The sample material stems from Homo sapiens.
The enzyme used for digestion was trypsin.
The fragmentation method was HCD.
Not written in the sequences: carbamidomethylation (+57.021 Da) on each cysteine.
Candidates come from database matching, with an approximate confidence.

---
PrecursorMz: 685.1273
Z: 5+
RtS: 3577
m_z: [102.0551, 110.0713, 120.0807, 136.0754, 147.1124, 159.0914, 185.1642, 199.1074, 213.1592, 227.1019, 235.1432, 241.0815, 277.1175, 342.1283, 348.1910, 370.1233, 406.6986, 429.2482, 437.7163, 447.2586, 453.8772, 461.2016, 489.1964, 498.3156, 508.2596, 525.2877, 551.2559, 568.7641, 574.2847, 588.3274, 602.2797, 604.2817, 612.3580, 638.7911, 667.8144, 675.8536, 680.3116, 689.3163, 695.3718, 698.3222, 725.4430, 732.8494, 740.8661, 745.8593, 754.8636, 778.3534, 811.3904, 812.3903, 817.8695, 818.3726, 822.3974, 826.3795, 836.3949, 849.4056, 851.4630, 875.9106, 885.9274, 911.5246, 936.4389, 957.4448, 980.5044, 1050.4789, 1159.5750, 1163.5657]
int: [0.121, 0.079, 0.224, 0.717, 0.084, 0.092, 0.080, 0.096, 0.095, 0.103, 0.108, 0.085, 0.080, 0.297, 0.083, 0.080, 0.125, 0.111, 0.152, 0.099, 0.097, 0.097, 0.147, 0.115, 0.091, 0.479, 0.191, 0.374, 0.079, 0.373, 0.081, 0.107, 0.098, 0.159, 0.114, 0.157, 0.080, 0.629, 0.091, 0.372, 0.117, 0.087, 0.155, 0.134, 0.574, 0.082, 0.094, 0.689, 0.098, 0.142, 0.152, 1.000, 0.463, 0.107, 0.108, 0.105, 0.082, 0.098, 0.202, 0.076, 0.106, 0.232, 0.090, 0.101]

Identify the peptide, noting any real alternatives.
RRPDHPDFDASTLYVPEDFLNSCTPGMRK [99%]

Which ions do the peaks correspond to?
102.0551,imm. E
110.0713,imm. H
120.0807,imm. F
136.0754,imm. Y
147.1124,y1
199.1074,internal TP
227.1019,internal PE
342.1283,internal PED
437.7163,b7²⁺
489.1964,internal PEDF
508.2596,b4-NH3
525.2877,b4
551.2559,y14³⁺
568.7641,b9²⁺
588.3274,y5
602.2797,internal PEDFL
604.2817,b10²⁺
638.7911,b11-H2O²⁺
689.3163,b12-H2O²⁺
698.3222,b12²⁺
745.8593,b13-H2O²⁺
754.8636,b13²⁺
817.8695,y14-NH3²⁺
818.3726,y14-NH3²⁺ M+1
826.3795,y14²⁺
836.3949,b14²⁺
849.4056,y7
875.9106,y15²⁺
885.9274,b15²⁺
936.4389,y8
957.4448,y16²⁺
1050.4789,y9
1163.5657,y10

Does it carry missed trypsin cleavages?
The enzyme failed to cut after R1 and R28, giving a count of 2.

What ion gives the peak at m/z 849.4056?
m/z 849.4056: y7, the last 7 residues (CTPGMRK), charge 1+.

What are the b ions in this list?
b4, b7, b9, b10, b12, b13, b14 and b15.